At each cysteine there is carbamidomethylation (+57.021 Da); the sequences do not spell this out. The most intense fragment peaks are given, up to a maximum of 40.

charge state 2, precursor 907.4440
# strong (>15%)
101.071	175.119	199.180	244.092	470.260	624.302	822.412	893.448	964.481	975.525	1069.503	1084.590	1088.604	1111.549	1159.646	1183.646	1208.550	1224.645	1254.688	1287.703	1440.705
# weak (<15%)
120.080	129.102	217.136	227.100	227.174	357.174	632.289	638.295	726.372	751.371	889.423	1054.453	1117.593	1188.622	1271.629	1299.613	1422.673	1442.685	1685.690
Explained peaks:
| m/z | ion |
|---|---|
| 175.119 | y(1) +R |
| 638.295 | y(5) |
| 751.371 | y(6) +I |
| 822.412 | y(7) +A |
| 893.448 | y(8) +A |
| 964.481 | y(9) +A |
| 1111.549 | y(10) +F |
| 1224.645 | y(11) +I |
| 1440.705 | y(13) +SE |
| 357.174 | int(IQD) |
| 101.071 | imm(Q) |
| 120.080 | imm(F) |
Putative IDs:
  GSASASEIFAAAIQDYGR 99%
Modifications: none | Molecular formula: C78H120N22O28 | Error: +5.1 ppm | Bond coverage: 9 of 17 | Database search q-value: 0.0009 | Stretches of unproven order: G1-A5, S6-E7, Q14-G17

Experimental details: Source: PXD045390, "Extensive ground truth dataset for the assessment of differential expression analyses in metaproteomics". The proteins underwent trypsin digestion. Fragment spectra were generated by HCD and measured on Orbitrap Exploris 480.